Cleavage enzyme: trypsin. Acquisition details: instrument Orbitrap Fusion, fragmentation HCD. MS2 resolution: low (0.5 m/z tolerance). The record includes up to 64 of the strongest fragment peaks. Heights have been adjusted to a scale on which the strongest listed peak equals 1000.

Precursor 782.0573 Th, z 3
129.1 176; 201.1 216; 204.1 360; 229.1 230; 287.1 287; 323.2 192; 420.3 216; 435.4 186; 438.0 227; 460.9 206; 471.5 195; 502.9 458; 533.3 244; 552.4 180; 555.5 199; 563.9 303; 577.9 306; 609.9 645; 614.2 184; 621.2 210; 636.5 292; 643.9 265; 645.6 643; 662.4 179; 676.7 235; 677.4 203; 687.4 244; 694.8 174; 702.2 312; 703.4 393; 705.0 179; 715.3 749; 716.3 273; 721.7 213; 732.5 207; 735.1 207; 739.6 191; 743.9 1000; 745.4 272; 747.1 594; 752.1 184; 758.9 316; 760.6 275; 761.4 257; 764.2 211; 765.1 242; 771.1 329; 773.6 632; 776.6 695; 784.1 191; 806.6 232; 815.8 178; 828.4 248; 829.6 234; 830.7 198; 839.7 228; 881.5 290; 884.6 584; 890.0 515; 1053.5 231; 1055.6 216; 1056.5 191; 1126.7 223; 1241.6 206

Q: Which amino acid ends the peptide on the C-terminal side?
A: K (lysine).

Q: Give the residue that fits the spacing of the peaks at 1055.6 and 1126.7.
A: The two peaks differ by 71.1; this matches alanine (A), residue mass 71.0.

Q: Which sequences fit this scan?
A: DKRGESPFSVDANLLHASSEGK
Estimated probability: 0.99

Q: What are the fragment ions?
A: 743.9 [y(21) 3+], 715.3 [y(7)], 609.9 [b(11) 2+], 645.6 [b(12) 2+], 502.9 [b(9) 2+], 204.1 [y(2)], 758.9 [b(14) 2+], 702.2 [b(13) 2+], 563.9 [y(11) 2+], 716.3 [y(7) isotope], 828.4 [y(8)], 229.1 [b(4) 2+], 1126.7 [y(11)], 1055.6 [y(10)], 420.3 [y(4)], 621.2 [y(12) 2+], 1241.6 [y(12)], 552.4 [b(10) 2+], 815.8 [b(15) 2+], 129.1 [y(1)-H2O]

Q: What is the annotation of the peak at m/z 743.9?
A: The peak at m/z 743.9 belongs to y(21) 3+, i.e. the last 21 residues (KRGESPFSVDANLLHASSEGK), charge 3+.

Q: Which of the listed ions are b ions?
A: b4, b9, b10, b11, b12, b13, b14 and b15.